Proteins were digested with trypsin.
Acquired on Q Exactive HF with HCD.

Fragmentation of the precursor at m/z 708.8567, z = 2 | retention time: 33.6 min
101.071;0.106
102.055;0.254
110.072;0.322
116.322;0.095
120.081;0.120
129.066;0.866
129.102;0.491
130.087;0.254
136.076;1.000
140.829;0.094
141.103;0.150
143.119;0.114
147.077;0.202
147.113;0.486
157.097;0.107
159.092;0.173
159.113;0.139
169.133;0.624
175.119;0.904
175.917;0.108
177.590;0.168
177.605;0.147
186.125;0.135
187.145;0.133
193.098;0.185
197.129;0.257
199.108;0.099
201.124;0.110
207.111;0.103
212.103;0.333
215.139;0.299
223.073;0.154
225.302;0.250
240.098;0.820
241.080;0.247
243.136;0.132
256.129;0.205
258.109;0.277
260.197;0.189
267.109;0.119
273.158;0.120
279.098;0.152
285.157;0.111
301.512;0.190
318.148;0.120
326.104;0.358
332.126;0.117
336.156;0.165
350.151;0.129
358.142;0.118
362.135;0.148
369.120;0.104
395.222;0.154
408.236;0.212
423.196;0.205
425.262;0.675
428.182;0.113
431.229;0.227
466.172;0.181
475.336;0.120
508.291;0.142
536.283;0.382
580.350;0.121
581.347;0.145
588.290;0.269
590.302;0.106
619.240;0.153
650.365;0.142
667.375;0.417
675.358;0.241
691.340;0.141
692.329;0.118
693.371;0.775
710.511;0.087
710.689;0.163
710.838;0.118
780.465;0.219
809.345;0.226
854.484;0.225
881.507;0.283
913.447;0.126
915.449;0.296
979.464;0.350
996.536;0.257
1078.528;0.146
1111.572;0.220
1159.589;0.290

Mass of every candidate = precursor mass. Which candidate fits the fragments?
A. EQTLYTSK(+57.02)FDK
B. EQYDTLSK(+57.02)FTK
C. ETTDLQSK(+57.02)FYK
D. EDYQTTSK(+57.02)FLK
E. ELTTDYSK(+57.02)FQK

Pick B, EQYDTLSK(+57.02)FTK.

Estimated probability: 90%
Interpreted peaks: 101.071 [imm. Q], 102.055 [a1], 120.081 [imm. F], 129.102 [y1-H2O], 130.087 [y1-NH3], 136.076 [imm. Y], 147.113 [y1], 240.098 [b2-H2O], 241.080 [b2-NH3], 258.109 [b2], 395.222 [y3], 580.350 [y4], 619.240 [b5-H2O], 667.375 [y5], 780.465 [y6], 881.507 [y7], 996.536 [y8], 1159.589 [y9]